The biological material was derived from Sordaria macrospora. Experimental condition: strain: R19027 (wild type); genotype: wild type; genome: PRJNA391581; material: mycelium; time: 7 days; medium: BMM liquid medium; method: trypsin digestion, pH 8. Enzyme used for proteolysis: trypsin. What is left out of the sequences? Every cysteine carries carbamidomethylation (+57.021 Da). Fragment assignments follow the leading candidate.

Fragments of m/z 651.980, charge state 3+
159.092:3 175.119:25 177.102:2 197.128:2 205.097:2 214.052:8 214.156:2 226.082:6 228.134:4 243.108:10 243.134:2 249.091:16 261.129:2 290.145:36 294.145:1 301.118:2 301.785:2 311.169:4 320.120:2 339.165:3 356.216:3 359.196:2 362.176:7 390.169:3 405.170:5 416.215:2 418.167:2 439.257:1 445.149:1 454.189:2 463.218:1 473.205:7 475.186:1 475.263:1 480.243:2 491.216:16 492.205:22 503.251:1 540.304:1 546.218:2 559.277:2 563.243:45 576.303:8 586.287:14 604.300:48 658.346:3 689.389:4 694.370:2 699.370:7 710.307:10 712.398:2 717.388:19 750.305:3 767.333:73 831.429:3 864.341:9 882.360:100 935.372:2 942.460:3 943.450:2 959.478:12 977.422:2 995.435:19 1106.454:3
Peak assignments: 175.12 [y1], 290.15 [y2], 405.17 [y3], 492.21 [y4], 563.24 [y5], 710.31 [y6], 767.33 [y7], 882.36 [y8], 995.44 [y9], 249.09 [b2], 362.18 [b3], 491.22 [b4], 604.30 [b5], 717.39 [b6], 831.43 [b7], 959.48 [b8], 546.22 [y5-NH3], 750.31 [y7-NH3], 864.34 [y8-H2O], 977.42 [y9-H2O], 473.21 [b4-H2O], 540.30 [b5-CH4SO], 586.29 [b5-H2O], 699.37 [b6-H2O], 942.46 [b8-NH3], 576.30 [a5], 689.39 [a6], 177.10 [internal GF-CO], 205.10 [internal GF], 228.13 [internal LN], 243.11 [internal NQ], 243.13 [internal LE], 261.13 [internal M(+15.99)L], 356.22 [internal LEL], 390.17 [internal M(+15.99)LE], 503.25 [internal M(+15.99)LEL]
Possible sequences:
* TM(+15.99)LELLNQLDGFASDDR - 0.99
Mods: oxidation on M2 | Chemical formula: C82H132N22O31S | Calculated monoisotopic mass: 1952.9150 Da | Matched intensity: 89% | Backbone bonds with an ion: 15 of 16 | Taxon: Sordaria macrospora | Neutral mass: 1952.918 Da